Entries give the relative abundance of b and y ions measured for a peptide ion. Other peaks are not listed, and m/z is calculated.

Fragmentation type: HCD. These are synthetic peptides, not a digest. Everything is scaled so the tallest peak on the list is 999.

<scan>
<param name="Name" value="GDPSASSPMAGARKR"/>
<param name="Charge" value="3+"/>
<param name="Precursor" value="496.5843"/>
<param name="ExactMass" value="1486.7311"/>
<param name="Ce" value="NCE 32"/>
<mzs>173.056 175.119 428.178 443.756 487.272 530.788 566.306 609.822 658.349 886.504</mzs>
<intensities>40 80 10 90 90 310 509 999 250 20</intensities>
<ann>"b2" "y1" "b5" "y8++" "y9++" "y10++" "y11++" "y12++" "y13++" "y8"</ann>
</scan>

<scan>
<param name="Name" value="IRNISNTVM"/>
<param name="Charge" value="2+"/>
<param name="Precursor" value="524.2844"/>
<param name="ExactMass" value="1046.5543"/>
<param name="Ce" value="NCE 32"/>
<mzs>150.058 249.127 270.192 292.679 349.701 384.235 400.225 497.319 584.352 698.394 799.442 898.510</mzs>
<intensities>480 150 30 20 30 40 240 190 210 420 999 230</intensities>
<ann>"y1" "y2" "b2" "b5++" "b6++" "b3" "b7++" "b4" "b5" "b6" "b7" "b8"</ann>
</scan>

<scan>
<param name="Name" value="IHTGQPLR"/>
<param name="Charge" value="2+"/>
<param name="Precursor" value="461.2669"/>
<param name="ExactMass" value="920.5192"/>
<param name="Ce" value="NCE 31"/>
<mzs>175.119 251.150 288.203 352.198 385.256 404.725 537.278 570.336 671.383 808.442</mzs>
<intensities>120 529 639 70 50 549 20 280 999 30</intensities>
<ann>"y1" "b2" "y2" "b3" "y3" "y7++" "b5" "y5" "y6" "y7"</ann>
</scan>

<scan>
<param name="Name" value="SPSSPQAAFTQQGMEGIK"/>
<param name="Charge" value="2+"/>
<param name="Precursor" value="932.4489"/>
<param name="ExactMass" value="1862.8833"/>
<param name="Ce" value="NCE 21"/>
<mzs>359.156 655.305 726.342 753.375 796.891 873.410 991.488 1138.556 1209.593 1280.630 1505.742</mzs>
<intensities>333 166 333 999 166 166 333 500 333 333 500</intensities>
<ann>"b4" "b7" "b8" "y14++" "y15++" "b9" "y9" "y10" "y11" "y12" "y14"</ann>
</scan>

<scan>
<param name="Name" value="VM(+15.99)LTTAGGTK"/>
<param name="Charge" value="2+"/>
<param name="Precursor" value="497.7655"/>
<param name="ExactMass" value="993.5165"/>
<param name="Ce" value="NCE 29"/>
<mzs>147.113 247.111 248.160 305.182 360.195 362.203 433.241 448.231 461.243 534.288 635.336 748.420 895.455</mzs>
<intensities>20 440 10 20 60 60 70 160 10 150 430 999 130</intensities>
<ann>"y1" "b2" "y2" "y3" "b3" "y4" "y5" "y9++" "b4" "y6" "y7" "y8" "y9"</ann>
</scan>

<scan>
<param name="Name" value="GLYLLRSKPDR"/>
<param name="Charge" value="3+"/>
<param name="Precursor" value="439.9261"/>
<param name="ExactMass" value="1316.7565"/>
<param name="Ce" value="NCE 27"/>
<mzs>171.113 175.119 194.103 334.176 379.717 387.199 436.259 492.801 574.333 602.326</mzs>
<intensities>70 90 10 30 20 70 120 280 999 20</intensities>
<ann>"b2" "y1" "y3++" "b3" "y6++" "y3" "y7++" "y8++" "y9++" "y5"</ann>
</scan>

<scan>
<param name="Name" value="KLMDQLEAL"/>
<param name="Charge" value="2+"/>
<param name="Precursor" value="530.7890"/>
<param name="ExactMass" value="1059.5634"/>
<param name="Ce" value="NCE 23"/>
<mzs>132.102 203.139 242.186 308.660 332.182 365.202 373.227 429.723 445.266 465.242 488.254 616.312 729.396 819.392 858.439 929.476</mzs>
<intensities>490 609 20 10 50 50 80 220 30 150 30 120 270 10 999 799</intensities>
<ann>"y1" "y2" "b2" "b5++" "y3" "b6++" "b3" "b7++" "y4" "b8++" "b4" "b5" "b6" "y7" "b7" "b8"</ann>
</scan>

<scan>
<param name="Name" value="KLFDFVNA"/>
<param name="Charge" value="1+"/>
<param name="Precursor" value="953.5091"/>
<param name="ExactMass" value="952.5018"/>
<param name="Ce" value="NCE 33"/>
<mzs>204.098 242.186 389.255 504.282 651.350 750.419 864.461</mzs>
<intensities>90 170 440 999 789 989 290</intensities>
<ann>"y2" "b2" "b3" "b4" "b5" "b6" "b7"</ann>
</scan>

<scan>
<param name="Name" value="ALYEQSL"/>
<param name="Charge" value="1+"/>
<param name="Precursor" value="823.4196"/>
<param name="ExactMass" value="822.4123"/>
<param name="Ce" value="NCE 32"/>
<mzs>132.102 185.128 219.134 347.193 348.192 476.235 477.234 605.293 639.298 692.325</mzs>
<intensities>410 709 380 380 999 100 549 120 80 100</intensities>
<ann>"y1" "b2" "y2" "y3" "b3" "y4" "b4" "b5" "y5" "b6"</ann>
</scan>